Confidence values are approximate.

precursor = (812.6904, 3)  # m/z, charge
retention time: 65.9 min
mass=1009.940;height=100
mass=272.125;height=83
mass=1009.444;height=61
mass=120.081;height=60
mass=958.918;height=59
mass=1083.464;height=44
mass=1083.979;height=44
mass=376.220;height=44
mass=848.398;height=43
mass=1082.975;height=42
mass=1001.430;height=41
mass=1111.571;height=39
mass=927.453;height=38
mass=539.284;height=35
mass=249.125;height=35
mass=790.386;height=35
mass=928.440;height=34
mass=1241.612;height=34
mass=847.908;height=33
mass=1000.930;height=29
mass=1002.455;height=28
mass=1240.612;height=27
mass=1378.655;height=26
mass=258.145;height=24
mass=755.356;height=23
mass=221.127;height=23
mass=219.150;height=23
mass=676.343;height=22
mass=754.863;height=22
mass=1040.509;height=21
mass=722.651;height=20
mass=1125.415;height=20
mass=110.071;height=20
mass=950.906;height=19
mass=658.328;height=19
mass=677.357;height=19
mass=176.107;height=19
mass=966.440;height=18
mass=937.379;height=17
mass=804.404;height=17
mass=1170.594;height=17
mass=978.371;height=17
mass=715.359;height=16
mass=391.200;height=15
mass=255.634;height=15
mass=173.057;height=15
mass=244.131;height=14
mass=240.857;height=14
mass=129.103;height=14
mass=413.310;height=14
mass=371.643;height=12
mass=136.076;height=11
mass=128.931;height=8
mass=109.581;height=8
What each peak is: y(3) at 376.22, y(4) at 539.28, y(5) at 676.34, y(6) at 790.39, y(7) at 927.45, y(9) at 1111.57, y(10) at 1240.61, y(12)^2 at 754.86, y(13)^2 at 804.40, y(14)^2 at 847.91, y(15)^2 at 958.92, y(16)^2 at 1009.44, y(17)^2 at 1082.98, b(2) at 173.06, b(3) at 272.13, y(1)-H2O at 129.10, y(2)-NH3 at 258.15, y(5)-H2O at 658.33, y(16)-NH3^2 at 1000.93, a(3) at 244.13, int(FT) at 249.13, imm. H at 110.07, imm. F at 120.08, imm. Y at 136.08, y(16)-NH3^2+i at 1001.43, y(16)^2+i at 1009.94, y(10)+i at 1241.61
Likeliest peptide: GDVFTC(cys)SVMHEALHNHYTQK (good)
Monoisotopic mass: 2435.0457 Da | Intensity explained: 63% | Observed mass: 2435.049 Da

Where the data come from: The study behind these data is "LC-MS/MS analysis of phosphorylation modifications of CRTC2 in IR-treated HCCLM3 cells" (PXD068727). The sample was taken from Homo sapiens. Recorded for this sample: strain: HCCLM3; material: cells; treatment: ionizing irradiation; extract: CRTC2 pull-down, tryptic digest. Peptides were produced with trypsin as the protease. Instrument and fragmentation method: Orbitrap Eclipse, HCD.